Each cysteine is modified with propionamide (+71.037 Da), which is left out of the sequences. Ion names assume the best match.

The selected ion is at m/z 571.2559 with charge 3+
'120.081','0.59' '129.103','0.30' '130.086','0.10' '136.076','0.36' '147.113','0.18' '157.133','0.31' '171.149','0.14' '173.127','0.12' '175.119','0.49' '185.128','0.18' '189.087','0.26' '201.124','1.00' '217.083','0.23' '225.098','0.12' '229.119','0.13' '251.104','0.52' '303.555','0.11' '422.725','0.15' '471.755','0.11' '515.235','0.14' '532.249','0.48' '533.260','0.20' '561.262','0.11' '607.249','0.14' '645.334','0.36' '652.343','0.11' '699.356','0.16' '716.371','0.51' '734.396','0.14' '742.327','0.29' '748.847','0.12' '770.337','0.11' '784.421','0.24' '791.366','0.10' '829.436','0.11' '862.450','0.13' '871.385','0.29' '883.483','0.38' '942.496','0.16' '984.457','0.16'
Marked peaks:
| m/z | ion |
|---|---|
| 136.076 | Y immonium |
| 175.119 | y1 |
| 201.124 | a2 |
| 229.119 | b2 |
| 515.235 | b10²⁺ |
| 561.262 | y9²⁺ |
| 742.327 | y13²⁺ |
| 770.337 | y6 |
| 871.385 | y7 |
| 984.457 | y8 |
Possible identities:
1. DLGSMSHLTSYETDR - 99%
Bonds covered: 7 of 14; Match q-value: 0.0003; Taxon: Bos taurus; Observed mass: 1710.746 Da; Order taken from the database: D1-L2, G3-S6, Y11-D14

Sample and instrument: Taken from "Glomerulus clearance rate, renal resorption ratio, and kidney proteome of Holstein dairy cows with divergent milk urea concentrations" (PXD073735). The material is from Bos taurus. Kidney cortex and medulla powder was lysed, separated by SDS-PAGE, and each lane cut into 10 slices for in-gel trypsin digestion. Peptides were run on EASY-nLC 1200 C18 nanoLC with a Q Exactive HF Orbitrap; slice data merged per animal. The sample: strain: German Holstein; material: kidney cortex and medulla; medium: total mixed ration, 15% crude protein. Digest: trypsin. These spectra were measured on Q Exactive HF.